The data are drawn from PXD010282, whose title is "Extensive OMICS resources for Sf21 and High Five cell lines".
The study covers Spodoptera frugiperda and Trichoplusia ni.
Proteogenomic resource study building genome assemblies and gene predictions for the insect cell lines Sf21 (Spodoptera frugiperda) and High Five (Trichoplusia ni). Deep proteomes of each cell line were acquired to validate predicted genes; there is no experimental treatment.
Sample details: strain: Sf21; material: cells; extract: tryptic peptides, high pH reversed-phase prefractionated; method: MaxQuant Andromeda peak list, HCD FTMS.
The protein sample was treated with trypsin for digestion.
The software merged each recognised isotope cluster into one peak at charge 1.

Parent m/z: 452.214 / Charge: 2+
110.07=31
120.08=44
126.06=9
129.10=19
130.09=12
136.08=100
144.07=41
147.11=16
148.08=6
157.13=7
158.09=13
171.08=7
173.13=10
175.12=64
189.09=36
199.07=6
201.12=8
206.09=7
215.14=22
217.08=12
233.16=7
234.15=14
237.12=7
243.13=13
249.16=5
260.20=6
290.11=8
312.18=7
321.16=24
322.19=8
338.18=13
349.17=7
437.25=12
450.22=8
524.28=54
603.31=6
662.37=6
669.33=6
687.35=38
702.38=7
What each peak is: 136.08 -> immonium Y, 175.12 -> y1, 524.28 -> y4, 687.35 -> y5, 189.09 -> a2, 321.16 -> y2-NH3, 338.18 -> y2, 158.09 -> y1-NH3, 437.25 -> y3, 217.08 -> b2, 199.07 -> b2-H2O, 669.33 -> y5-H2O
Best candidate: DTYSVYR
Confidence: secure, 99%
Not ruled out: none found
Modified residues: none | Formula: C40H58N10O14 | Monoisotopic mass: 902.4134 Da | Matched intensity: 52% | Bond coverage: 5 of 6 | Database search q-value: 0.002 | Order taken from the database: D1-T2